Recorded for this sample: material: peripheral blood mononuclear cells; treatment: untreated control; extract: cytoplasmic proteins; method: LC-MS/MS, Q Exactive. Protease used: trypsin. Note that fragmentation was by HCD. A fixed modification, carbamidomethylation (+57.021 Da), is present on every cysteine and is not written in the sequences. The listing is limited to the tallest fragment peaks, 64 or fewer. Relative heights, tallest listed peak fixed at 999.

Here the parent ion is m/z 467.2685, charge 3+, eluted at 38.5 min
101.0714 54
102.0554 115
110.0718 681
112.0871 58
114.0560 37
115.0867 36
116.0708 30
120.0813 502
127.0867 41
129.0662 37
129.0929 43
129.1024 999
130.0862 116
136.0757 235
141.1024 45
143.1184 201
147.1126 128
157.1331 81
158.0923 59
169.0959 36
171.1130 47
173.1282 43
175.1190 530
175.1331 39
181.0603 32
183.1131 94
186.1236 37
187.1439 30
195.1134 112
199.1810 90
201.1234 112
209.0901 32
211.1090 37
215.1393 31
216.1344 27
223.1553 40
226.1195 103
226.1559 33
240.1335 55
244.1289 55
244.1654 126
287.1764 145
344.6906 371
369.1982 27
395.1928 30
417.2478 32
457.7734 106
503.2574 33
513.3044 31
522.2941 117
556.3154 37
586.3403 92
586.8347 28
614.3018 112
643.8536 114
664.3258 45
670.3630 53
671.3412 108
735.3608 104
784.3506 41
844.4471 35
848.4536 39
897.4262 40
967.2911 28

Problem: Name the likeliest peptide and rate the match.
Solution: IDKELIN[Deamidated]RIER - near certain, 99%

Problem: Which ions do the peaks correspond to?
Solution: [(102.0554, "immonium E"), (112.0871, "immonium R-NH3"), (158.0923, "y1-NH3"), (175.1190, "y1"), (201.1234, "a2"), (211.1090, "b2-H2O"), (287.1764, "y4(2+)"), (344.6906, "y5(2+)"), (417.2478, "y3"), (457.7734, "y7(2+)"), (522.2941, "y8(2+)"), (556.3154, "y4-NH3"), (586.3403, "y9(2+)"), (643.8536, "y10(2+)"), (670.3630, "y5-H2O"), (671.3412, "y5-NH3")]

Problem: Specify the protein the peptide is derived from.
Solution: Tryptophan--tRNA ligase, cytoplasmic (WARS1, P23381), residues 112 to 122.